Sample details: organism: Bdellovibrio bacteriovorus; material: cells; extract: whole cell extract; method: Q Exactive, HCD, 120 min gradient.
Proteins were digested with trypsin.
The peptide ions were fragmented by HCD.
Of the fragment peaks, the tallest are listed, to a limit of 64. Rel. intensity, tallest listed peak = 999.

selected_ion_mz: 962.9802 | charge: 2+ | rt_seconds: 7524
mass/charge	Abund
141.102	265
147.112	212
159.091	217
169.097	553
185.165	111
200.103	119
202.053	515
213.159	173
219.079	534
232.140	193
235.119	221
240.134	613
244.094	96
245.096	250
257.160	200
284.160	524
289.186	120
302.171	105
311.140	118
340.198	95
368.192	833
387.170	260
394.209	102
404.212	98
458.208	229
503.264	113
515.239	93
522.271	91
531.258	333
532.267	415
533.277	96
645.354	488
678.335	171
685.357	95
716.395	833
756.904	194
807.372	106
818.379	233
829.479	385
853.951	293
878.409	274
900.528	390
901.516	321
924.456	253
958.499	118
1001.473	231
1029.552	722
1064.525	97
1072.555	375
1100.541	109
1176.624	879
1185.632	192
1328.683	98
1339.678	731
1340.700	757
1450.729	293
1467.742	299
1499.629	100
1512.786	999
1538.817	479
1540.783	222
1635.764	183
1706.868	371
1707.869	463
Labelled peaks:
147.112	y1
289.186	y3
404.212	y4
532.267	y5
645.354	y6
716.395	y7
829.479	y8
1029.552	y10
1176.624	y11
1339.678	y12
1467.742	y13
1706.868	y16
853.951	y16++
219.079	b2
387.170	b4
458.208	b5
515.239	y5-NH3
1450.729	y13-NH3
394.209	b5-CH4SO
240.134	int PAA
368.192	int PAAQ
531.258	int PAAQY
1707.869	y16 M+1
Suggested sequence: AM[+15.9949]PAAQYFEAIALQDAAK (0.99)
Theoretical neutral mass: 1923.9400 Da
Precursor mass error: +3.0 ppm
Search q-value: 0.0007
From protein: Thiol:disulfide interchange protein (B9G79_14560, A0A1Z3NB67)
Location: 147-164
Protein's organism: Bdellovibrio bacteriovorus
Precursor neutral mass: 1923.946 Da
Termini: one end was not made by the enzyme
Order not shown by the fragments: A1-M2, P3-A4, E9-A10